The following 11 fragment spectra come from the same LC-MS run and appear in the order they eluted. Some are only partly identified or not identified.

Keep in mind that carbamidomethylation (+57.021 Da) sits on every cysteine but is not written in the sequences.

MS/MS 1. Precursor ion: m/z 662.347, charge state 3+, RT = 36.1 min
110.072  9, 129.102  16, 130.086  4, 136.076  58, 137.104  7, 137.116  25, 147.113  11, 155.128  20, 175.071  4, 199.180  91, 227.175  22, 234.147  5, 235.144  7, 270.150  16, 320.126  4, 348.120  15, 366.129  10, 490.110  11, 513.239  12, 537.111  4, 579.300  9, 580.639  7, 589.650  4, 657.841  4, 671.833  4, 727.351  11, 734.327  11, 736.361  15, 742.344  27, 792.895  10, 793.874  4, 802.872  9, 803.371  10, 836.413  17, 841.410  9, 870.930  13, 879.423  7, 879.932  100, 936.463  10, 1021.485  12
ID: LLSLSEEAYPFVRWM(ox)K (90%)
Modified residues: oxidation on M15
Molecular formula: C93H141N21O25S
Calculated monoisotopic mass: 1984.0128 Da
Bond coverage: 6 of 15
Stretches of unproven order: L4-S5, E7-M15
Matched peaks: 129.10 [y1-18], 130.09 [y1-17], 136.08 [Y immonium], 147.11 [y1], 199.18 [a2], 227.18 [b2], 671.83 [y10(2+)], 727.35 [y11-18(2+)], 736.36 [y11(2+)], 836.41 [y13(2+)], 870.93 [y14-18(2+)], 879.93 [y14(2+)], 936.46 [y15(2+)]

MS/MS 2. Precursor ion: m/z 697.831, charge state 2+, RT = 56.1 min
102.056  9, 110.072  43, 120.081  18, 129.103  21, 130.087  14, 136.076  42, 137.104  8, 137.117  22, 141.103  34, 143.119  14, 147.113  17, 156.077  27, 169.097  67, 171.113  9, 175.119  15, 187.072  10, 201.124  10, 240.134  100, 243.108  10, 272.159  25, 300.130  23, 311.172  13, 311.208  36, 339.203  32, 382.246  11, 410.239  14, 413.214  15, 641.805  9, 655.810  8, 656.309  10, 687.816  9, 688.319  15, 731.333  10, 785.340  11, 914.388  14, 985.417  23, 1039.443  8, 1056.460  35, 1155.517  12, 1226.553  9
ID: PAAVAAENEEIGSH (99%)
Modified residues: none
Molecular formula: C58H91N17O23
Calculated monoisotopic mass: 1393.6474 Da
Bond coverage: 10 of 13
Taxon: Homo sapiens
Stretches of unproven order: P1-A2, N8-E10
Matched peaks: 102.06 [E immonium], 110.07 [H immonium], 141.10 [a2], 143.12 [int AV-28], 156.08 [y1], 169.10 [b2], 171.11 [int AV], 240.13 [b3], 243.11 [y2], 300.13 [y3], 311.21 [a4], 339.20 [b4], 382.25 [a5], 410.24 [b5], 413.21 [y4], 785.34 [y7], 914.39 [y8], 985.42 [y9], 1039.44 [y10-17], 1056.46 [y10], 1155.52 [y11], 1226.55 [y12]

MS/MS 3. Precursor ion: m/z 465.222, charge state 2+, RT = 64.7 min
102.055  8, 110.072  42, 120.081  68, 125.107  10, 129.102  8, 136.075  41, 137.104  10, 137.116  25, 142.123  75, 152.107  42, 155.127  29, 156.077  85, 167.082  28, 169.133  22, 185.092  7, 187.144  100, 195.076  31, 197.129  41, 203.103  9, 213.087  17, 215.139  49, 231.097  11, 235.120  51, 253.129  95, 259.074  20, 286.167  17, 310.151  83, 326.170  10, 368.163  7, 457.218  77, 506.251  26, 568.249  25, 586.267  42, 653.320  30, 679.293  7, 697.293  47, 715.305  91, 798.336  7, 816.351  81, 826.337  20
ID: LTEEFGPH (99%)
Modified residues: none
Molecular formula: C42H60N10O14
Calculated monoisotopic mass: 928.4290 Da
Bond coverage: 7 of 7
Taxon: Homo sapiens
Stretches of unproven order: none
Matched peaks: 102.06 [E immonium], 110.07 [H immonium], 120.08 [F immonium], 156.08 [y1], 187.14 [a2], 197.13 [b2-18], 203.10 [int TE-28], 213.09 [int TE-18], 215.14 [b2], 231.10 [int TE], 235.12 [y2-18], 253.13 [y2], 310.15 [y3], 326.17 [b3-18], 457.22 [y4], 568.25 [y5-18], 586.27 [y5], 697.29 [y6-18], 715.31 [y6], 798.34 [y7-18], 816.35 [y7]

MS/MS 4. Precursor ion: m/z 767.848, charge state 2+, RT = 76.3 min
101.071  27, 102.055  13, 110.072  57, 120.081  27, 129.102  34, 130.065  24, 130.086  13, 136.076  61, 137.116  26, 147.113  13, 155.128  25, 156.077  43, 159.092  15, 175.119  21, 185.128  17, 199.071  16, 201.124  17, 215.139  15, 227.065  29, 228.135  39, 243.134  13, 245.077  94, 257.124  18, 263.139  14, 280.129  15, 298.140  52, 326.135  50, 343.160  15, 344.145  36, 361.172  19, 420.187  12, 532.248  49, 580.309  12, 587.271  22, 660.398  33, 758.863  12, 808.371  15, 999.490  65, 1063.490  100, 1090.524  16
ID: EDVQPGTGM(ox)LAYTH (99%)
Modified residues: oxidation on M9
Molecular formula: C65H99N17O24S
Calculated monoisotopic mass: 1533.6770 Da
Bond coverage: 7 of 13
Taxon: Homo sapiens
Stretches of unproven order: E1-D2, P5-T7, G8-A11
Matched peaks: 101.07 [Q immonium], 102.06 [a1], 110.07 [H immonium], 136.08 [Y immonium], 156.08 [y1], 185.13 [int LA], 227.07 [b2-18], 228.14 [int VQ], 245.08 [b2], 257.12 [y2], 326.14 [b3-18], 343.16 [int DVQ], 344.15 [b3], 420.19 [y3], 532.25 [y10(2+)], 587.27 [y11-18(2+)], 808.37 [y7], 999.49 [y10-64], 1063.49 [y10]

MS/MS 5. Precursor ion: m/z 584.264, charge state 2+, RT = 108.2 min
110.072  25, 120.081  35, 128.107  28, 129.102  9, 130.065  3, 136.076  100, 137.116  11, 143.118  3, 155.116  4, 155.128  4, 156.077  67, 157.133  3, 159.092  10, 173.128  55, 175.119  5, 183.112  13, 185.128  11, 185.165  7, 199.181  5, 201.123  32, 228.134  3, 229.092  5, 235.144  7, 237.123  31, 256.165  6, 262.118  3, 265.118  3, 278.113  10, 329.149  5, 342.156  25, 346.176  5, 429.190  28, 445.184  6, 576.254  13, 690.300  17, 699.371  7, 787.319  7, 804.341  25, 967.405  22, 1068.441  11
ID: VTYNNFSWH (99%)
Modified residues: none
Molecular formula: C55H70N14O15
Calculated monoisotopic mass: 1166.5145 Da
Bond coverage: 7 of 8
Taxon: Homo sapiens
Stretches of unproven order: V1-T2
Matched peaks: 110.07 [H immonium], 120.08 [F immonium], 136.08 [Y immonium], 156.08 [y1], 159.09 [W immonium], 173.13 [a2], 183.11 [b2-18], 201.12 [b2], 229.09 [int NN], 237.12 [int TY-28], 262.12 [int NF], 265.12 [int TY], 278.11 [int YN], 342.16 [y2], 346.18 [b3-18], 429.19 [y3], 576.25 [y4], 690.30 [y5], 787.32 [y6-17], 804.34 [y6], 967.41 [y7]

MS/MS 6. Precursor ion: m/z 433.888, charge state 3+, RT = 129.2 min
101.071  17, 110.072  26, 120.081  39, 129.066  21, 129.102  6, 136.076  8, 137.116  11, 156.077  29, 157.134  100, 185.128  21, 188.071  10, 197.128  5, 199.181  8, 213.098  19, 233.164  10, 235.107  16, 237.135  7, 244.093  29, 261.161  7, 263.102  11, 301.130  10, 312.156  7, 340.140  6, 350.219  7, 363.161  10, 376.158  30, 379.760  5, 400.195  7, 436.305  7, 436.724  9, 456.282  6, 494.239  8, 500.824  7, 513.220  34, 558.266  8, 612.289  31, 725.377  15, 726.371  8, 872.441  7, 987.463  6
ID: ALGADFLVHYGH (99%)
Modified residues: none
Molecular formula: C61H86N16O16
Calculated monoisotopic mass: 1298.6408 Da
Bond coverage: 9 of 11
Taxon: Homo sapiens
Stretches of unproven order: A1-L2, G3-A4
Matched peaks: 101.07 [int GA-28], 110.07 [H immonium], 120.08 [F immonium], 129.07 [int GA], 136.08 [Y immonium], 156.08 [y1], 157.13 [a2], 185.13 [b2], 213.10 [y2], 233.16 [int FL-28], 235.11 [int DF-28], 237.14 [int VH], 244.09 [int GAD], 261.16 [int FL], 263.10 [int DF], 301.13 [int HY], 350.22 [int LVH], 376.16 [y3], 400.20 [int VHY], 436.72 [y7(2+)], 494.24 [y8(2+)], 513.22 [y4], 558.27 [y10(2+)], 612.29 [y5], 725.38 [y6], 872.44 [y7], 987.46 [y8]

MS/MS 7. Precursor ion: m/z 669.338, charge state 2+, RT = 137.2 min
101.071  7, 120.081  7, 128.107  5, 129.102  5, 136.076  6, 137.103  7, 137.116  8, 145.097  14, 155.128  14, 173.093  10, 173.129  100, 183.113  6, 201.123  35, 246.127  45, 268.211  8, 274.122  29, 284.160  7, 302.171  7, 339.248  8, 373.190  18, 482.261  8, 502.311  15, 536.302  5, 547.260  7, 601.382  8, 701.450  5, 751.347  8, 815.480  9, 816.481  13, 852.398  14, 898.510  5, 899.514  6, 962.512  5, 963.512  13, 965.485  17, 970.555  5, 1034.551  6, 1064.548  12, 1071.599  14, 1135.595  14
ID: SN(deam)AVLTGFNVVSE (35%); SNAVLTGFNVVSE as its M+1 isotope (20%); SNAVLTGFN(deam)VVSE (10%)
Matched peaks, assuming the first: 120.08 [F immonium], 852.40 [y8], 965.49 [y9], 1064.55 [y10], 1135.60 [y11]

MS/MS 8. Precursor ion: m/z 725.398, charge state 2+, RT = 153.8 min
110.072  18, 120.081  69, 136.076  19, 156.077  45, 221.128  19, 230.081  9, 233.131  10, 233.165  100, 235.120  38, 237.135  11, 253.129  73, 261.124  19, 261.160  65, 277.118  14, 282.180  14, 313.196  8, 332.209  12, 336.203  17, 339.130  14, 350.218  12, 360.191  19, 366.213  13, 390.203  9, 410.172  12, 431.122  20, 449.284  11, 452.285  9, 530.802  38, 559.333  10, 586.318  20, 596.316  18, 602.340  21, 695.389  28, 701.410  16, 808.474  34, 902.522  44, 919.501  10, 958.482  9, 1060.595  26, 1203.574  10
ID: LFEPYVVHVLPH (99%)
Modified residues: none
Molecular formula: C72H104N16O16
Calculated monoisotopic mass: 1448.7816 Da
Bond coverage: 7 of 11
Taxon: Homo sapiens
Stretches of unproven order: L1-F2, P4-V6, H8-V9
Matched peaks: 110.07 [H immonium], 120.08 [F immonium], 136.08 [Y immonium], 156.08 [y1], 233.13 [int PY-28], 233.17 [a2], 235.12 [y2-18], 237.14 [int VH], 253.13 [y2], 261.12 [int PY], 261.16 [b2], 277.12 [int FE], 336.20 [int VVH], 350.22 [int HVL], 360.19 [int PYV], 366.21 [y3], 390.20 [b3], 449.28 [int VHVL], 530.80 [y9(2+)], 586.32 [y10-18(2+)], 596.32 [int PYVVH], 602.34 [y5], 695.39 [int PYVVHV], 701.41 [y6], 1060.60 [y9]

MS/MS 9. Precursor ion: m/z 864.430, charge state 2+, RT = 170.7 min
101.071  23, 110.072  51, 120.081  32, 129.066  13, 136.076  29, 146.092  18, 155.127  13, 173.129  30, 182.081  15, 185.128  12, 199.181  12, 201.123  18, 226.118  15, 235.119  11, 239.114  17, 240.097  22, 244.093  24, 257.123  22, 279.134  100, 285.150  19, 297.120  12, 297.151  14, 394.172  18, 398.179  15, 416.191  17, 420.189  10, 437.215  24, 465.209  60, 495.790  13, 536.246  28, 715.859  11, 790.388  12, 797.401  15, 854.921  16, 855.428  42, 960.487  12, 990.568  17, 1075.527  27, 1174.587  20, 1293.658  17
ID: QQGPAAVDAVNIFHPY as its M+1 isotope (90%)
Modified residues: none
Molecular formula: C79H115N21O23
Calculated monoisotopic mass: 1725.8475 Da
Bond coverage: 8 of 15
Taxon: Homo sapiens
Stretches of unproven order: G3-A6, A9-V10, N11-F13
Matched peaks: 101.07 [a1], 110.07 [H immonium], 120.08 [F immonium], 136.08 [Y immonium], 182.08 [y1], 226.12 [int GPA], 235.12 [int HP], 239.11 [b2-18], 240.10 [b2-17], 257.12 [b2], 279.13 [y2], 297.12 [b3-17], 394.17 [b4-17], 398.18 [y3-18], 416.19 [y3], 465.21 [b5-17], 536.25 [b6-17], 715.86 [b14-18(2+)], 790.39 [y6], 854.92 [precursor-18(2+)], 855.43 [precursor-17(2+)], 960.49 [y8], 1075.53 [y9], 1174.59 [y10], 1293.66 [b13-18]

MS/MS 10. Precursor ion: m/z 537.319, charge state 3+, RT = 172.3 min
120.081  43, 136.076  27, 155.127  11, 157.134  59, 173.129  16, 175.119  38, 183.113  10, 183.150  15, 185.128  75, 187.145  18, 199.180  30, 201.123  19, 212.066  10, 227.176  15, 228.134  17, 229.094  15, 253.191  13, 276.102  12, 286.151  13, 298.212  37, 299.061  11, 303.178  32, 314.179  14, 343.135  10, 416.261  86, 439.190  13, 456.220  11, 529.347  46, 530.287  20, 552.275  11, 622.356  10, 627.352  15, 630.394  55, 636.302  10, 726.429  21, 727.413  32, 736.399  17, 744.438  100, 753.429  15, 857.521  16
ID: IAILNNNLNTLIQR (99%)
Modified residues: none
Molecular formula: C70H124N22O21
Calculated monoisotopic mass: 1608.9311 Da
Bond coverage: 9 of 13
Taxon: Homo sapiens
Stretches of unproven order: I1-A2, L4-N7
Matched peaks: 157.13 [a2], 175.12 [y1], 185.13 [b2], 199.18 [int IL-28], 227.18 [int IL], 228.13 [int LN], 229.09 [int NN], 286.15 [y2-17], 298.21 [b3], 303.18 [y2], 343.14 [int NNN], 416.26 [y3], 456.22 [int LNNN], 529.35 [y4], 622.36 [b6-17], 630.39 [y5], 726.43 [y6-18], 727.41 [y6-17], 736.40 [b7-17], 744.44 [y6], 753.43 [b7], 857.52 [y7]

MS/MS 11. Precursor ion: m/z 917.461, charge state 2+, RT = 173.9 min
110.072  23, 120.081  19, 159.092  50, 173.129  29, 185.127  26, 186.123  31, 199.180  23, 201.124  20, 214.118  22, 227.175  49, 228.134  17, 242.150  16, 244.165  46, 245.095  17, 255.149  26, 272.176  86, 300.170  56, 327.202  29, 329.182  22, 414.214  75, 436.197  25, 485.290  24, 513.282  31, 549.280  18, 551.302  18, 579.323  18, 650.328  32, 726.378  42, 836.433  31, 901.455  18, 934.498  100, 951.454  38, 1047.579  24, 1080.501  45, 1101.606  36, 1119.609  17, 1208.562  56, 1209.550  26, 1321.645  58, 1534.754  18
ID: WINVLQEDSVTLTCR (99%)
Modified residues: only the fixed ones
Molecular formula: C79H128N22O26S
Calculated monoisotopic mass: 1832.9091 Da
Bond coverage: 10 of 14
Stretches of unproven order: W1-I2, S9-V10, T13-R15
Matched peaks: 159.09 [W immonium], 173.13 [int VT-28], 186.12 [int NV-28], 201.12 [int VT], 214.12 [int NV], 228.13 [int IN], 242.15 [int LQ], 272.18 [a2], 300.17 [b2], 327.20 [int INV], 414.21 [b3], 436.20 [y3], 485.29 [a4], 513.28 [b4], 549.28 [y4], 650.33 [y5], 836.43 [y7], 951.45 [y8], 1080.50 [y9], 1208.56 [y10], 1321.65 [y11], 1534.75 [y13]

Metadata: Species of origin: Homo sapiens. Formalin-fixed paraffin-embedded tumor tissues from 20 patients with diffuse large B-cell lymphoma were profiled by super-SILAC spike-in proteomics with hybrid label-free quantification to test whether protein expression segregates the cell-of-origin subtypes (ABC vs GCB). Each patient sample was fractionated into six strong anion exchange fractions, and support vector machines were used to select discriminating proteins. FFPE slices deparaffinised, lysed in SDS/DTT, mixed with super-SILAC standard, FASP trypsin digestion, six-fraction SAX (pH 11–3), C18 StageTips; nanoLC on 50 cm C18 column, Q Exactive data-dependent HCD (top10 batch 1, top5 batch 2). Conditions of this sample: material: formalin-fixed paraffin-embedded tumor tissue; clinical group: diffuse large B-cell lymphoma; mixed: patient tumor and super-SILAC cell line standard; extract: tryptic peptides, strong anion exchange fractionation. Peptides were fragmented with HCD.